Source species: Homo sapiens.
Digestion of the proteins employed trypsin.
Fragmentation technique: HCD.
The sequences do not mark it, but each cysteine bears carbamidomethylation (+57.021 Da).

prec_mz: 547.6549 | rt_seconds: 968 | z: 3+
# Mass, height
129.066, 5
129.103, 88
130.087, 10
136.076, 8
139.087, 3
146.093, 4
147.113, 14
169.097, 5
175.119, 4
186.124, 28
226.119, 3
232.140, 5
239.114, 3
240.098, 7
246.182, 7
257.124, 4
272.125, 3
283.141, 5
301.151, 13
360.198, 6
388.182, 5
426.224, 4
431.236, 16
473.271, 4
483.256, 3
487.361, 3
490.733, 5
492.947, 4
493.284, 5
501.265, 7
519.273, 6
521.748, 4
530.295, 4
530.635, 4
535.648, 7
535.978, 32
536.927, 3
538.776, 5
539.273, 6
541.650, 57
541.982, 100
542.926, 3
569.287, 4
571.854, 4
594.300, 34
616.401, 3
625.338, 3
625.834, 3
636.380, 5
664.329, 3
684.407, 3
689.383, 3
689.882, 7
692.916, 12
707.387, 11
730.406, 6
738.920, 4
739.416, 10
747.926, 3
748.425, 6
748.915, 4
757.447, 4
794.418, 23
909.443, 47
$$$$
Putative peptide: QQLERQNKELKVK (prob. 99%)
Mods: none | Calculated mass: 1639.9370 Da | Precursor mass error: +3.6 ppm | Intensity explained: 51% | From protein: Myosin-9 (MYH9, P35579) | Position in protein: 1781-1793 | Protein's organism: Homo sapiens | Order not fixed by the main ion series: R5-K8, L10-K11
Annotation: 129.103 = y1-H2O; 130.087 = y1-NH3; 147.113 = y1; 239.114 = b2-H2O; 240.098 = b2-NH3; 246.182 = y2; 257.124 = b2; 487.361 = y4; 541.650 = precursor-H2O+++; 541.982 = precursor-NH3+++; 569.287 = b9-NH3++; 571.854 = y9++; 616.401 = y5; 625.338 = b10-H2O++; 625.834 = b10-NH3++; 636.380 = y10++; 684.407 = y11-NH3++; 689.383 = b11-H2O++; 689.882 = b11-NH3++; 692.916 = y11++; 738.920 = b12-H2O++; 739.416 = b12-NH3++; 747.926 = b12++; 748.425 = y12-NH3++